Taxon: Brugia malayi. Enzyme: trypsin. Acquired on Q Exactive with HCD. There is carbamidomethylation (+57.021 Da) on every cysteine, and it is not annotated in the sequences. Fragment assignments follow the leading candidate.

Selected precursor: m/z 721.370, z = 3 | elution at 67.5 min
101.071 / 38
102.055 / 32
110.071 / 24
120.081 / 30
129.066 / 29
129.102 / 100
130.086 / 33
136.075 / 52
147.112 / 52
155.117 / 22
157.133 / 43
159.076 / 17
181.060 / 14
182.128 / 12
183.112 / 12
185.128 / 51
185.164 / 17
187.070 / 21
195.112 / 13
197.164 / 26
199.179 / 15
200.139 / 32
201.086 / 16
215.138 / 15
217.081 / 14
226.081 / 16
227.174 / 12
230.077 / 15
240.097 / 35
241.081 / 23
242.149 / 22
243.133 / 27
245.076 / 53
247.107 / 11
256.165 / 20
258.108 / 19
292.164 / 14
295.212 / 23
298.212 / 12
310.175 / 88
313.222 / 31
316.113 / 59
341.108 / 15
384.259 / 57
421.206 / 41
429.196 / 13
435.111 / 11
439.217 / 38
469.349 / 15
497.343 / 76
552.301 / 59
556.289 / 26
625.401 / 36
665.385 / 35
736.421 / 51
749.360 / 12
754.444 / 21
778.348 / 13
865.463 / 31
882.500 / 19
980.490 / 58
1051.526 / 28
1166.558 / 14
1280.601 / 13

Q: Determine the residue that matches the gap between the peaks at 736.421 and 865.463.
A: The interval measures 129.042 and matches glutamate (E), residue mass 129.043.

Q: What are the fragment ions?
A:
147.11 y1+
310.18 y2+
439.22 y3+
552.30 y4+
665.39 y5+
736.42 y6+
865.46 y7+
980.49 y8+
1051.53 y9+
1166.56 y10+
1280.60 y11+
200.14 b2+
313.22 b3+
384.26 b4+
497.34 b5+
625.40 b6+
754.44 b7+
882.50 b8+
556.29 b10++
749.36 b14++
129.10 y1-H2O+
130.09 y1-NH3+
292.16 y2-H2O+
421.21 y3-H2O+
182.13 b2-H2O+
183.11 b2-NH3+
295.21 b3-H2O+
469.35 a5+
157.13 int(AL-CO)
159.08 int(DA-CO)
185.13 int(AL)
187.07 int(DA)
199.18 int(II-CO)
201.09 int(EA)
215.14 int(IE-CO)
217.08 int(DE-CO)
227.17 int(II)
230.08 int(ND)
240.10 int(QE-H2O)
242.15 int(LQ)
243.13 int(IE)
245.08 int(DE)
256.17 int(ALA)
258.11 int(QE)
298.21 int(LAL)
316.11 int(ADE)
429.20 int(DEAI)
101.07 immonium Q
102.06 immonium E
136.08 immonium Y

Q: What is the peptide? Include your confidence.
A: KALALQEQNDADEAIIEYK (0.99)

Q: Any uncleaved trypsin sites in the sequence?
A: The chain stayed uncut after K1, which makes 1.

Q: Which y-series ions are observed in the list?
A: y1, y2, y3, y4, y5, y6, y7, y8, y9, y10 and y11.

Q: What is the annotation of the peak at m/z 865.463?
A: That peak, m/z 865.463, is y7+: the last 7 residues (EAIIEYK), charge 1+.